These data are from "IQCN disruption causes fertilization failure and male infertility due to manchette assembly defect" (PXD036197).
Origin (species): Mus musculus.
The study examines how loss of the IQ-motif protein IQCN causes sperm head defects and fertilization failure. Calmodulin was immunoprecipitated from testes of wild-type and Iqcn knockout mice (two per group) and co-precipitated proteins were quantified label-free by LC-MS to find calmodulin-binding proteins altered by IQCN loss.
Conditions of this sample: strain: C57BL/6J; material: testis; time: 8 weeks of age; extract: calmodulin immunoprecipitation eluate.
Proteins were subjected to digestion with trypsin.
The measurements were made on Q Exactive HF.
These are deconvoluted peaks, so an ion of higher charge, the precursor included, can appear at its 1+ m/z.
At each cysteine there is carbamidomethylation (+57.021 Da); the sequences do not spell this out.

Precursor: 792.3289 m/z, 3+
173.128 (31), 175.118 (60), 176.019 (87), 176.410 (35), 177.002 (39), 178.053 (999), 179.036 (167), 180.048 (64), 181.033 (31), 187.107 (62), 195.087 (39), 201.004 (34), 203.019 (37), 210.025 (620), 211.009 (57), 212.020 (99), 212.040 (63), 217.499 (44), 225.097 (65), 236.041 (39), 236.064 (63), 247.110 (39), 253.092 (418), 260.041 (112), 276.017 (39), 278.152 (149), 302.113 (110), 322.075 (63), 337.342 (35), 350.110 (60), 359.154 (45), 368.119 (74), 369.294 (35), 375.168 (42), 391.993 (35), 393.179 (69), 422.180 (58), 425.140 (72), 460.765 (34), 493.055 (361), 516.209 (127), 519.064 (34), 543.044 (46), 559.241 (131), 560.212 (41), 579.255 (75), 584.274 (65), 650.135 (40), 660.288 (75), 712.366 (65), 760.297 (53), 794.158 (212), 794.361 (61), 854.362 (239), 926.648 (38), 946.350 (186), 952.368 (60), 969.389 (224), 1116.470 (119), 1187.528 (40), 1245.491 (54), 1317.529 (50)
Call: DHDGYTAADLAEFN(deam)GHTHCSR
Conf.: near certain
Other possibilities: none found
PTMs: deamidation on N14
Formula: C98H139N31O37S
Monoisotopic mass: 2373.9669 Da
Error: -0.8 ppm
Intensity explained: 30%
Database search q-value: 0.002
Protein match: Espin (Espn, Q9ET47)
Species: Mus musculus
Stretches of unproven order: D1-H2, Y5-A7, A8-D9, L10-A11, G15-H16, C19-S20
Peaks accounted for:
ion	m/z
y1	175.12
a2	225.10
b2	253.09
b3-H2O	350.11
int. TAAD	359.15
b3	368.12
y3	422.18
b4	425.14
y4	559.24
y5	660.29
b7	760.30
y7	854.36
b9	946.35
y8-NH3	952.37
y8	969.39
y9	1116.47
y10	1245.49